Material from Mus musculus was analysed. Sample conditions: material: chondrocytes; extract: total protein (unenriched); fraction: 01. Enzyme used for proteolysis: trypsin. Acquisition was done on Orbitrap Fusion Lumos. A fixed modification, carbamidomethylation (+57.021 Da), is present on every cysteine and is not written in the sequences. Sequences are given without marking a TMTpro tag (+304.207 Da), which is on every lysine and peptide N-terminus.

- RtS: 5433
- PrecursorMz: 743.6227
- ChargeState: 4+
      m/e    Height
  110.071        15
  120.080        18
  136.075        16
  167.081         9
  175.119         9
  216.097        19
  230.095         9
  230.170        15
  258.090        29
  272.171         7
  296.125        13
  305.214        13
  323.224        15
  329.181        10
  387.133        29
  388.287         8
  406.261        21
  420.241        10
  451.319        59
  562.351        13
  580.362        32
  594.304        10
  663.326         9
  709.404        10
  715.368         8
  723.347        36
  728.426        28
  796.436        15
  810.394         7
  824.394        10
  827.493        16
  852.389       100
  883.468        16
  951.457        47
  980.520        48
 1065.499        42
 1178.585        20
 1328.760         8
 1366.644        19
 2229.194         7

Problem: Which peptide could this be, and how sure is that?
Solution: DSSEEVNLSQIVPCEPSSEEK (very high)

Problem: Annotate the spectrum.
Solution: 216.097 -> int. SQ | 230.095 -> int. PC-CO | 258.090 -> int. PC | 305.214 -> intact tag | 329.181 -> int. LSQ | 387.133 -> int. PCE | 420.241 -> b1 | 451.319 -> y1 | 562.351 -> y2-H2O | 580.362 -> y2 | 594.304 -> b3 | 709.404 -> y3 | 723.347 -> b4 | 796.436 -> y4 | 824.394 -> a5 | 852.389 -> b5 | 883.468 -> y5 | 951.457 -> b6 | 980.520 -> y6 | 1065.499 -> b7 | 1178.585 -> b8 | 1366.644 -> y9

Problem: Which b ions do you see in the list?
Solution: b1, b3, b4, b5, b6, b7 and b8.